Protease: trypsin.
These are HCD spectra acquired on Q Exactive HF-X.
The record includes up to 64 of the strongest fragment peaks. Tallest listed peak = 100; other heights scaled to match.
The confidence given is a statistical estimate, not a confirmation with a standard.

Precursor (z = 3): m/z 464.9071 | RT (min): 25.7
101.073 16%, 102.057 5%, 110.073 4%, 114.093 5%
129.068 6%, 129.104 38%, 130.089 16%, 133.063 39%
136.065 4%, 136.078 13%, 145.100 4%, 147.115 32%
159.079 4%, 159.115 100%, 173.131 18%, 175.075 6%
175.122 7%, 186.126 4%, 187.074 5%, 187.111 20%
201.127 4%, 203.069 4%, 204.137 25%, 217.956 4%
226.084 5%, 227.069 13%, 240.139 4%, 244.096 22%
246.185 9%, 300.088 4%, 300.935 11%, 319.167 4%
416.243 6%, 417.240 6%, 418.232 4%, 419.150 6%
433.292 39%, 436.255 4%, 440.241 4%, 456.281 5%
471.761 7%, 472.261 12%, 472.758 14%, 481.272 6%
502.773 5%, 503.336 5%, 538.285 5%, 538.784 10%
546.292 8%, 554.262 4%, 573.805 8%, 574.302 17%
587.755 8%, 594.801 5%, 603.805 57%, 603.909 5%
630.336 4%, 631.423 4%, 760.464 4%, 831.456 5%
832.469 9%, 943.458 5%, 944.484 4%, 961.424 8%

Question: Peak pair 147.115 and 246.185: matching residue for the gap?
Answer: Delta = 99.070; match: valine (V) (residue mass 99.068).

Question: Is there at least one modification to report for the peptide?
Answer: No, nothing to report.

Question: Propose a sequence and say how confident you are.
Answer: {"SVDSDEEKGTVVK": 0.99}

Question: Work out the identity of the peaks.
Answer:
E immonium 102.057
y1-H2O 129.104
y1-NH3 130.089
y1 147.115
a2 159.115
y3^2 173.131
b2 187.111
y2 246.185
y8-H2O^2 436.255
y9^2 502.773
y10^2 546.292
y11-H2O^2 594.801
y11^2 603.805
y6 631.423
y7 760.464

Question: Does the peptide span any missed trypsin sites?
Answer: Cleavage did not occur after K8; the total is 1.

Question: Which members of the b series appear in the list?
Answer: b2.